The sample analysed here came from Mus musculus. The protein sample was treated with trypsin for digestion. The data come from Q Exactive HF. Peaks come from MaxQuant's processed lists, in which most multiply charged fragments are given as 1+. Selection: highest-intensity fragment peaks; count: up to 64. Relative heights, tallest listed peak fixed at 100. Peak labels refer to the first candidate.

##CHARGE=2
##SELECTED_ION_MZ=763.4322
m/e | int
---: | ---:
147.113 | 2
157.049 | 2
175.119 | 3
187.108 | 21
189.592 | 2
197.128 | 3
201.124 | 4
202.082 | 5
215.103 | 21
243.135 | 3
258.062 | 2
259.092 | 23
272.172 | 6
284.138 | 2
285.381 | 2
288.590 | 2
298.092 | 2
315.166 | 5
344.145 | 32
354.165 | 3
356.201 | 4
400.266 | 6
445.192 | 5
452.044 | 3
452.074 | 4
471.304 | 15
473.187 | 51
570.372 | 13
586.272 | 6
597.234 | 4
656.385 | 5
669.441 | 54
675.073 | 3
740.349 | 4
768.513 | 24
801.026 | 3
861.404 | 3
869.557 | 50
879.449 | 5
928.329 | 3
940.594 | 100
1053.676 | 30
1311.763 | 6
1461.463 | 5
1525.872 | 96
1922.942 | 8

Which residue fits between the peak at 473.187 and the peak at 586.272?
The gap equals 113.085 and corresponds to leucine or isoleucine (L/I), which has a residue mass of 113.084.

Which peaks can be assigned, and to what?
y1 175.12
y2 272.17
y3 400.27
y4 471.30
y5 570.37
y6 669.44
y7 768.51
y8 869.56
y9 940.59
y10 1053.68
y12 1311.76
y12^2 656.39
b2 215.10
b3 344.15
b4 473.19
b5 586.27
b7-H2O 740.35
a2 187.11
a4 445.19
TV internal 201.12
EI internal 243.14
EE internal 259.09

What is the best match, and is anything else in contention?
DVEEIATVVVAKPR
Probability: 99%

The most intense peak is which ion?
Ion y9 is the peak at m/z 940.594: the last 9 residues (ATVVVAKPR), charge 1+.

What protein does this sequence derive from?
Protein LLP homolog (Llph, Q9D945), residues 43 to 56.

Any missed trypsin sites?
Missed cleavages: none.

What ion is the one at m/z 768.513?
The peak at m/z 768.513 comes from y7, that is, the last 7 residues (VVVAKPR), charge 1+.